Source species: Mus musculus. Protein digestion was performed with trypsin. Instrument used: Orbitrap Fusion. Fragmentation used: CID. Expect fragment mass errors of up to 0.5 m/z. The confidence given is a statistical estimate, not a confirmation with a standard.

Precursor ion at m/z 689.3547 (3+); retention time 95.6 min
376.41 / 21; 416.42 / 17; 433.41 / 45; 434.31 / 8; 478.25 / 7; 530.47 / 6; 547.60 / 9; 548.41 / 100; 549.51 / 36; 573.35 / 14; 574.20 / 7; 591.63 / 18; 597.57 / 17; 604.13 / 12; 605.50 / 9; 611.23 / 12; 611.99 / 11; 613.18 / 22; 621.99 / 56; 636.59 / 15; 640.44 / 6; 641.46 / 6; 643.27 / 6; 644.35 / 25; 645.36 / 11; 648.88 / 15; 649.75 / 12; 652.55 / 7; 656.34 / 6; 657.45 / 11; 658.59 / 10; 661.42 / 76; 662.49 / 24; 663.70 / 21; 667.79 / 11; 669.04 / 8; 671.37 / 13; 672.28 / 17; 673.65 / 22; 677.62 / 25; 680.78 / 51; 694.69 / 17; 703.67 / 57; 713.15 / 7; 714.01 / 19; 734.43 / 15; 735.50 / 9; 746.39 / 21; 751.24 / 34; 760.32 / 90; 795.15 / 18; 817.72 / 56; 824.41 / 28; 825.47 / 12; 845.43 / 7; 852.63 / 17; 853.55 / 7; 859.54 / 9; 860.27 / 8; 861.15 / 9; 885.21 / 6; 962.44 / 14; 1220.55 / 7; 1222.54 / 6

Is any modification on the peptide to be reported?
Yes. The peptide carries the following: a TMT 6/10/11-plex tag on K8 and a TMT 6/10/11-plex tag on K13.

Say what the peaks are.
376.41,y1 +K[TMT6plex]
433.41,y2 +G
548.41,y3 +D
661.42,y4 +L
824.41,y5 +Y
591.63,y6++ +K[TMT6plex]
648.88,y7++ +D
795.15,y9++ +YE
852.63,y10++ +D
478.25,b4
885.21,b7 +YED
621.99,b8++ +K[TMT6plex]
703.67,b9++ +Y
760.32,b10++ +L
817.72,b11++ +D
416.42,y2-NH3
644.35,y4-NH3
549.51,y3 13C
645.36,y4-NH3 13C
662.49,y4 13C
825.47,y5 13C

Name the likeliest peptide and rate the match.
FSQDYEDK[TMT6plex]YLDGK[TMT6plex]
Estimated confidence: high, 99%

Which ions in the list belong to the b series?
b4, b7, b8, b9, b10 and b11.

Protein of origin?
Mimecan (Ogn, Q62000), residues 43 to 55.

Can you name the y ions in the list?
y1, y2, y3, y4, y5, y6, y7, y9 and y10.